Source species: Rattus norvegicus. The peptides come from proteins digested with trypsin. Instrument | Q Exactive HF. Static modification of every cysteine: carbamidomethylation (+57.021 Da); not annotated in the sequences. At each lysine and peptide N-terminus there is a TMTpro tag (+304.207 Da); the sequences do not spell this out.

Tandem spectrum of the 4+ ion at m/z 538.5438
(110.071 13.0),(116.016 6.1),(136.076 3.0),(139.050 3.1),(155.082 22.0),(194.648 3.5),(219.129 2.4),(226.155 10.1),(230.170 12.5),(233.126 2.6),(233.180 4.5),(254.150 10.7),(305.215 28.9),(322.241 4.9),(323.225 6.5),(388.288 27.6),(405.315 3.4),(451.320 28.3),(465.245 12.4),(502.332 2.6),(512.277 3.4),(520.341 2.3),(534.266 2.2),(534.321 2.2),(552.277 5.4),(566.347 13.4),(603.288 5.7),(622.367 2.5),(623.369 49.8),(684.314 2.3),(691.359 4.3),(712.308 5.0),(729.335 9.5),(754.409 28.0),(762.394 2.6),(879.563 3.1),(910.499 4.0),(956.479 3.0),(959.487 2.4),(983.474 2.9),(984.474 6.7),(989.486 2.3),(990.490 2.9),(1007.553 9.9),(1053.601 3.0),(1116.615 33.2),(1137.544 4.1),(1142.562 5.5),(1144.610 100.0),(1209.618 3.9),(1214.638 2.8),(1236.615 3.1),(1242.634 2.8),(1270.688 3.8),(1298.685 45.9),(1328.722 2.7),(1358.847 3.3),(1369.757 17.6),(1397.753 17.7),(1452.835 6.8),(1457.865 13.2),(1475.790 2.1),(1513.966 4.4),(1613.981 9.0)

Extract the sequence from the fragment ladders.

The precursor at m/z 538.5438 with charge 4+ has a neutral mass of 2150.146 Da.

We read the y series from the C-terminus, starting from water plus a proton (19.018):
y1 451.320: +432.302 = K(+304.21)
y2 566.347: +115.027 = D
y3 623.369: +57.022 = G
y4 754.409: +131.040 = M
y 910.499: +156.090 = a gap that could be R, or G + V
y 1007.553: +97.054 = P
From the last y ion up to MH+: 1143.60 = residues left unassigned

b fragments, read from the N-terminus, starting with one proton (1.007):
b1 465.245: +464.238 = C(+57.02) with the terminal +304.21
b2 552.277: +87.032 = S
b3 712.308: +160.031 = C(+57.02)
b4 1144.610: +432.302 = K(+304.21)
b6 1298.685: +154.075 = a gap that could be G + P
b7 1397.753: +99.068 = V

The complement of y 910.499 lies 57.02 from b 1298.685: G

Assigned peptide CSCKPGVMGDK, theoretical mass 2150.147 Da.

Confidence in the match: 0.99
Annotated peaks:
155.082,int. PG
254.150,int. PGV
305.215,cleaved tag
451.320,y1
465.245,b1
534.266,b2-18
552.277,b2
566.347,y2
623.369,y3
684.314,a3
712.308,b3
754.409,y4
910.499,y6
1007.553,y7
1116.615,a4
1144.610,b4
1270.688,a6
1298.685,b6
1369.757,a7
1397.753,b7